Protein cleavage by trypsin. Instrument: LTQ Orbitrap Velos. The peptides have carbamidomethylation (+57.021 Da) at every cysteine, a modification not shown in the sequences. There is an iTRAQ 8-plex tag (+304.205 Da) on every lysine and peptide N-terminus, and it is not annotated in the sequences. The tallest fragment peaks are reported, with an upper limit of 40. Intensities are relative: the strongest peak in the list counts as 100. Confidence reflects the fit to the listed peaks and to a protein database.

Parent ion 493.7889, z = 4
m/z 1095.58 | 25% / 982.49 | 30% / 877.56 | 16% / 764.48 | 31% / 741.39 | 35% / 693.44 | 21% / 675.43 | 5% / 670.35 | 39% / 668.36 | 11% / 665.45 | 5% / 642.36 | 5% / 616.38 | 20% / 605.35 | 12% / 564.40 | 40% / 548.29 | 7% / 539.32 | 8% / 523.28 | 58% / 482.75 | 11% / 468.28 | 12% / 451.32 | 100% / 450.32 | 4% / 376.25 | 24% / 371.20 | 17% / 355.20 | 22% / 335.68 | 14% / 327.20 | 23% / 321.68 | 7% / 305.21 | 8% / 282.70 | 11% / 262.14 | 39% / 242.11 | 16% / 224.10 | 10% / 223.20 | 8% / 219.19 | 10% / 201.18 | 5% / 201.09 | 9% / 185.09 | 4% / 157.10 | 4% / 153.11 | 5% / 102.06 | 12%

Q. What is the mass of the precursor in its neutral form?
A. The value is 1971.126 Da, the product of (m/z − 1.00728) and 4.

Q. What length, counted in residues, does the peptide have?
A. A total of 13 residues.

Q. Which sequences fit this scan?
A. AM(ox)FAPSGIIAEIK
Confidence in the match: 99%
Other contenders: nothing close

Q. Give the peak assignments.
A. y1 (451.32); y2 (564.40); y2++ (282.70); y3 (693.44); y4 (764.48); y5 (877.56); y9++ (616.38); b1 (376.25); b2 (523.28); b3 (670.35); b4 (741.39); b7 (982.49); b8 (1095.58); y3-H2O (675.43); a3 (642.36); int(PS-CO) (157.10); int(PS) (185.09); int(AE) (201.09); int(PSG-H2O) (224.10); int(PSG) (242.11); int(PSGI) (355.20); int(PSGII) (468.28); int(PSGIIA) (539.32); immonium E (102.06); whole tag (305.21)

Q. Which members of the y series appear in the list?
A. y1, y2, y3, y4, y5 and y9.

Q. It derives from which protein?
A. Elongation factor 1 alpha (Q5EUA2), residues 248 to 260.